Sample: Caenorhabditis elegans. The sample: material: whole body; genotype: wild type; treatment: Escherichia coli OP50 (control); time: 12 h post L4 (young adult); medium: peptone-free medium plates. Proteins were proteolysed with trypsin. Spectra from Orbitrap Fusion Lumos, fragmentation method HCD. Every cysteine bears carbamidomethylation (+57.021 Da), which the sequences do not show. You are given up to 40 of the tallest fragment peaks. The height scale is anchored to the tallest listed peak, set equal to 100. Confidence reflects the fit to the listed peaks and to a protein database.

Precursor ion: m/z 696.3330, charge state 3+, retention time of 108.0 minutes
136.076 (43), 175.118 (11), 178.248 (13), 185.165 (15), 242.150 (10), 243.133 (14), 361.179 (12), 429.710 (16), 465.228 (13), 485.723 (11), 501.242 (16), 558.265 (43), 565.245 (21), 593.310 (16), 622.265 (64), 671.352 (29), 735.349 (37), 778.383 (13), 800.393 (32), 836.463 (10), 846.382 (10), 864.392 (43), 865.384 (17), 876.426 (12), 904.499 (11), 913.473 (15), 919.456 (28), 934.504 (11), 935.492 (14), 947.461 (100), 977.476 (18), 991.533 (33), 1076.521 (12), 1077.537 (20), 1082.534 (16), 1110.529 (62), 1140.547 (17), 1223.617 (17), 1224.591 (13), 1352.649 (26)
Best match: LREDFNTAYLELGGM[+15.9949]GER [99%]
Explained intensity: 72% | Protein match: Sodium/potassium-transporting ATPase subunit alpha (eat-6, Q27461) | Residues: 507-524 | Taxon: Caenorhabditis elegans | Measured neutral mass: 2085.977 Da | Residues the ladder does not order: L1-T7, G14-E17
Peaks accounted for:
136.076 43 Y immonium
175.118 11 y1
178.248 13 none
185.165 15 none
242.150 10 none
243.133 14 int. LE
361.179 12 none
429.710 16 b7-H2O 2+
465.228 13 b8-H2O 2+
485.723 11 none
501.242 16 y5-CH4SO
558.265 43 y6-CH4SO
565.245 21 y5
593.310 16 none
622.265 64 y6
671.352 29 y7-CH4SO
735.349 37 y7
778.383 13 none
800.393 32 y8-CH4SO
836.463 10 none
846.382 10 y8-H2O
864.392 43 y8
865.384 17 none
876.426 12 b7
904.499 11 none
913.473 15 y9-CH4SO
919.456 28 none
934.504 11 none
935.492 14 none
947.461 100 b8
977.476 18 y9
991.533 33 none
1076.521 12 none
1077.537 20 none
1082.534 16 a9
1110.529 62 b9
1140.547 17 y10
1223.617 17 b10
1224.591 13 none
1352.649 26 b11